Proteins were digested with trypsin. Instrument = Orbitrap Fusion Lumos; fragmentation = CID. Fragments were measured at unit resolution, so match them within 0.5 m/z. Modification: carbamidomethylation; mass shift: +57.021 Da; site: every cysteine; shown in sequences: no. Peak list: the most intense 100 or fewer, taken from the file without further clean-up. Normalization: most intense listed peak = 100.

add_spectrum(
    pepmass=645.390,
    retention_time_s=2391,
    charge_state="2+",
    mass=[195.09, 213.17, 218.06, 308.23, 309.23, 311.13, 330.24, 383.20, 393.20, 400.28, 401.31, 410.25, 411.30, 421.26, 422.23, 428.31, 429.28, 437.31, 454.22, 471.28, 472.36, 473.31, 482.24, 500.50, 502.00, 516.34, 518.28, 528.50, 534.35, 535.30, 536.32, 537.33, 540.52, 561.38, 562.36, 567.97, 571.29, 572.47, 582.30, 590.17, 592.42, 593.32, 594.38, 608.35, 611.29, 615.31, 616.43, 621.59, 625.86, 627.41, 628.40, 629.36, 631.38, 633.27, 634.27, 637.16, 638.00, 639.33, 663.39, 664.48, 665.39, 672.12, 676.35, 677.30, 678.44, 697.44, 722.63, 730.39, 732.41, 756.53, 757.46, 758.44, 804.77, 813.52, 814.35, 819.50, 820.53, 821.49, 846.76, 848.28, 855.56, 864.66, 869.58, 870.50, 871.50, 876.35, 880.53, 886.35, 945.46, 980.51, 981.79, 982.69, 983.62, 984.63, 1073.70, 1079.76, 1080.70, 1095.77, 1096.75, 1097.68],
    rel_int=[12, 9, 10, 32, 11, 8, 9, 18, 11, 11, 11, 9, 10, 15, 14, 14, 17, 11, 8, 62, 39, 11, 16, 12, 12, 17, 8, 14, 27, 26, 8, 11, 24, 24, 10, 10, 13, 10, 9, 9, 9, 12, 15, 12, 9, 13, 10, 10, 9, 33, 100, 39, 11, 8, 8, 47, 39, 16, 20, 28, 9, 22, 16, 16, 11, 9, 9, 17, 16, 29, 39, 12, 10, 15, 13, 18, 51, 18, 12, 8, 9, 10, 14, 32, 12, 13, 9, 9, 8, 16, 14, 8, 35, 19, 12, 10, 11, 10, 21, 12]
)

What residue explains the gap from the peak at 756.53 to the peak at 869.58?
The step is 113.05; leucine or isoleucine (L/I) has residue mass 113.08 and matches it.

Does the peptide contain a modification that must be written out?
None.

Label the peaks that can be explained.
y5	471.28
y7	627.41
y8	756.53
y9	869.58
y11	1095.77
b2	195.09
b3	308.23
b4	421.26
b5	534.35
b6	663.39
b8	819.50
b5-H2O	516.34

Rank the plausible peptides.
GHILLEGVPGVAK (90%)

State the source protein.
ATPase family associated with various cellular activities (AAA) (H641_00774, U1GJS7), residues 73 to 85 (not unique: other genes encoding it, 1).

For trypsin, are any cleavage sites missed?
No, none.